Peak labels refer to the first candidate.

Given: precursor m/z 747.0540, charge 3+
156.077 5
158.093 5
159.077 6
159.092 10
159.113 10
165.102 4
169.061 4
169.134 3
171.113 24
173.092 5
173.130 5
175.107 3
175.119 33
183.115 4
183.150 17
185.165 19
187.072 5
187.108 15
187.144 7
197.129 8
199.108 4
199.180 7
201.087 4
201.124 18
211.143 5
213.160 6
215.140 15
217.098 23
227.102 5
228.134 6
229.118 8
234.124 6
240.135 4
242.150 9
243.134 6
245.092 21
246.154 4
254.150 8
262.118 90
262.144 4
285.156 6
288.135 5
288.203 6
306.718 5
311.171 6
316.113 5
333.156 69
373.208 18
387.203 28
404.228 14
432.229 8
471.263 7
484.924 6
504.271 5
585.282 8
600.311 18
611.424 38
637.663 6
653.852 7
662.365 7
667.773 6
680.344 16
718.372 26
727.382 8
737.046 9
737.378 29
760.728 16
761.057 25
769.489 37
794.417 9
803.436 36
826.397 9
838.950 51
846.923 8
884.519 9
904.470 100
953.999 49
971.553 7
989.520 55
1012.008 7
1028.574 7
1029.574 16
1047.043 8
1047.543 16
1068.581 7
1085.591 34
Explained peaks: no ion series assigned
Shortlist: unidentified

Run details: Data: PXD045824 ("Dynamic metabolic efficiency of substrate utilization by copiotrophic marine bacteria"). Species listed for the study: Alteromonas macleodii and Ruegeria pomeroyi DSS-3. Conditions of this sample: strain: DSS-3; material: cells; medium: acetate. Proteins were digested with trypsin. Spectra were acquired on Orbitrap Fusion.